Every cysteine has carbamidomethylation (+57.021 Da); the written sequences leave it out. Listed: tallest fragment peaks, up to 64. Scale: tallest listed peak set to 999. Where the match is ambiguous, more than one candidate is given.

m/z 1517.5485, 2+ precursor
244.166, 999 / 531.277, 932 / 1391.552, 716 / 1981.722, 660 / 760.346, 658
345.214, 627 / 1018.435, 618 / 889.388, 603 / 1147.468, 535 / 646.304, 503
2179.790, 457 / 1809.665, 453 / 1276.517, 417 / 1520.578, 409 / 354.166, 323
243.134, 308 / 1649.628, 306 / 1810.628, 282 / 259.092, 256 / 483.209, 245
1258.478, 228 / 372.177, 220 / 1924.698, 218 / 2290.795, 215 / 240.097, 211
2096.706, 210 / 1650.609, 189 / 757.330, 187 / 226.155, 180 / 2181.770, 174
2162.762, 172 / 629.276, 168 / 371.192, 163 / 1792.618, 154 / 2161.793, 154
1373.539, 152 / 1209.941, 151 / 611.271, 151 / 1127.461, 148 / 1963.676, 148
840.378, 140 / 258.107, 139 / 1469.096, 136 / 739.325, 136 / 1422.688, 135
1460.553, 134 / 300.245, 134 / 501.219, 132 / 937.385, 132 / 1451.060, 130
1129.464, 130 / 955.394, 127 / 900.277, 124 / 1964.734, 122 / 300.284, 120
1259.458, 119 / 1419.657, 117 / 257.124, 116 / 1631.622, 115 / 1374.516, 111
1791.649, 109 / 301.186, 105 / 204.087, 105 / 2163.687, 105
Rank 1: EELEQQT[+79.9663]DGDCEEDEEEENDGETPK [near certain]
Mods: phosphorylation on T7 | Precursor mass error: +3.6 ppm | Matched intensity: 81% | Cleavages seen: 20 of 24 | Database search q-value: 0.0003 | Order taken from the database: T7-D8, G21-E22, P24-K25
Marked peaks:
  244.17 y2
  345.21 y3
  531.28 y5
  646.30 y6
  760.35 y7
  889.39 y8
  1018.44 y9
  1147.47 y10
  1276.52 y11
  1391.55 y12
  1520.58 y13
  1649.63 y14
  1809.67 y15
  1924.70 y16
  1981.72 y17
  259.09 b2
  372.18 b3
  501.22 b4
  629.28 b5
  757.33 b6
  226.16 y2-H2O
  1129.46 y10-H2O
  1373.54 y12-H2O
  1374.52 y12-NH3
  1631.62 y14-H2O
  1791.65 y15-H2O
  1792.62 y15-NH3
  1963.68 y17-H2O
  2179.79 y19-H3PO4
  354.17 b3-H2O
  483.21 b4-H2O
  611.27 b5-H2O
  739.33 b6-H2O
  840.38 b7-H3PO4
  955.39 b8-H3PO4
  1127.46 b10-H3PO4
  2290.80 b19-H3PO4
  240.10 EQ-H2O internal
  243.13 EL internal
  257.12 QQ internal
  258.11 EQ internal
  371.19 LEQ internal

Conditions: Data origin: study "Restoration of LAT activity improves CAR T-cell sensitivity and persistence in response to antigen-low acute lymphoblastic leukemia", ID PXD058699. This one is from Homo sapiens. Sample conditions: strain: Jurkat (CD22BBz CAR clone) co-incubated with NALM6; material: cells; time: 15 min co-incubation; extract: phosphopeptides (TiO2 and Fe-NTA enrichment); fraction: high pH fraction 5. Enzyme used for proteolysis: trypsin. The fragmentation method was HCD, and the measurements were made on Q Exactive HF-X.